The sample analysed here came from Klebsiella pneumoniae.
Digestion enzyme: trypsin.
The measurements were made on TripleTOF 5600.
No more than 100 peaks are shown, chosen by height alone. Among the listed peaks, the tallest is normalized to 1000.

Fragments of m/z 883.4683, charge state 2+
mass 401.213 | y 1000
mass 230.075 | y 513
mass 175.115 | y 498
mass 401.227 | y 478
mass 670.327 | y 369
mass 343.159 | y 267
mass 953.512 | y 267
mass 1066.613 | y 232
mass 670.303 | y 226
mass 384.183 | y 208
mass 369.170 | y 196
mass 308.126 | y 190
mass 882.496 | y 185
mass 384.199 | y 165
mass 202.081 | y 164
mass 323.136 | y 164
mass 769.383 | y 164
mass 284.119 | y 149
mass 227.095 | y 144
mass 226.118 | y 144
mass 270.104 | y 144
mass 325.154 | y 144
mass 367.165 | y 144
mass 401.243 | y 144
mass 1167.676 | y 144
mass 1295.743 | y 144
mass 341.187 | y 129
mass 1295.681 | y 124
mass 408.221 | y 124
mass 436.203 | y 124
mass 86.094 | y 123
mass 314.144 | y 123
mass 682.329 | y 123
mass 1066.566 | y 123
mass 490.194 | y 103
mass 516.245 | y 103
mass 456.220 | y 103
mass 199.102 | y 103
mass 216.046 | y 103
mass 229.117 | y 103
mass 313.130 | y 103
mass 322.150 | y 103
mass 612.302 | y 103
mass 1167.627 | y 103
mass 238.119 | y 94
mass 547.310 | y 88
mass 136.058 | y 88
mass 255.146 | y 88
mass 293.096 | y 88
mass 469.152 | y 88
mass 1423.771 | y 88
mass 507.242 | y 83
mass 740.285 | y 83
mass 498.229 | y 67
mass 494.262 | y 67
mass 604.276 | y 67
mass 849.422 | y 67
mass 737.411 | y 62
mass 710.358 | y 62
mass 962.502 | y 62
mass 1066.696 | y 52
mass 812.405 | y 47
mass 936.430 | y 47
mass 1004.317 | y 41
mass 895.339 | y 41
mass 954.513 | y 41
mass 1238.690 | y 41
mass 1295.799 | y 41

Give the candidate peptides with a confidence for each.
1. NDLQGATLAIVPGDPER, probability 0.99

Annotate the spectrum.
86.094 (imm L/I) | 175.115 (y1) | 202.081 (a2) | 230.075 (b2) | 325.154 (b3-H2O) | 343.159 (b3) | 384.183 (y3-NH3) | 401.213 (y3) | 498.229 (y4-H2O) | 516.245 (y4) | 670.327 (y6) | 682.329 (b7-H2O) | 769.383 (y7) | 953.512 (y9) | 954.513 (y9 13C) | 1066.566 (y10) | 1167.627 (y11) | 1238.690 (y12) | 1295.681 (y13) | 1423.771 (y14)

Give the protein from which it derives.
Uridine phosphorylase (udp, P52671), residues 14 to 30; it is shared, with other genes numbering 3.

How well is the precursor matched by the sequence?
The mass error is +12.1 ppm, as the calculated m/z is 883.4576.

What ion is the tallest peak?
At m/z 401.213 the ion is y3, which denotes the last 3 residues (PER), charge 1+.

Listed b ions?
b2 and b3.